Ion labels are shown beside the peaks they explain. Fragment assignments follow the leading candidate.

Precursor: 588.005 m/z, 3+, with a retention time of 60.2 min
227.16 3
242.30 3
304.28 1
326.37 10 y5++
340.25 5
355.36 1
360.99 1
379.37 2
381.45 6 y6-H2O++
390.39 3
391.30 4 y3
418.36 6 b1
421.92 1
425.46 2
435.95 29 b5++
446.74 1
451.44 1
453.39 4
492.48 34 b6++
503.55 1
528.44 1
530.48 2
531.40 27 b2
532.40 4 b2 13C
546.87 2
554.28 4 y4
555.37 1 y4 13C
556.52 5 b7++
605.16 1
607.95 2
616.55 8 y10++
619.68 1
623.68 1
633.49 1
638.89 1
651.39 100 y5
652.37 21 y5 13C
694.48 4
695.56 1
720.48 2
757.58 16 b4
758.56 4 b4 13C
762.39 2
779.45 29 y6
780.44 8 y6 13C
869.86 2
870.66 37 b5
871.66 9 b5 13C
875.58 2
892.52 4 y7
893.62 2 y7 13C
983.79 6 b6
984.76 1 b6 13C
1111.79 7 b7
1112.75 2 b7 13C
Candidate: (+304.21)-LLPELLQPYSER
Posterior probability: 99%
Formula: C74[13C]7H132N19[15N]O23; Theoretical neutral mass: 1760.9979 Da; Explained intensity: 87%; Bond coverage: 8 of 11; Protein match: Bifunctional coenzyme A synthase (Coasy, Q5XIA5); Residues: 235-246

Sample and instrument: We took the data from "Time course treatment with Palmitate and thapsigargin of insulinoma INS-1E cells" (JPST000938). The specimen is from Rattus rattus. The sample: material: INS-1E insulinoma cells; strain: INS-1E. The digest was prepared with trypsin. Fragment spectra were generated by CID and measured on LTQ Orbitrap Velos. Expect fragment mass errors of up to 0.5 m/z.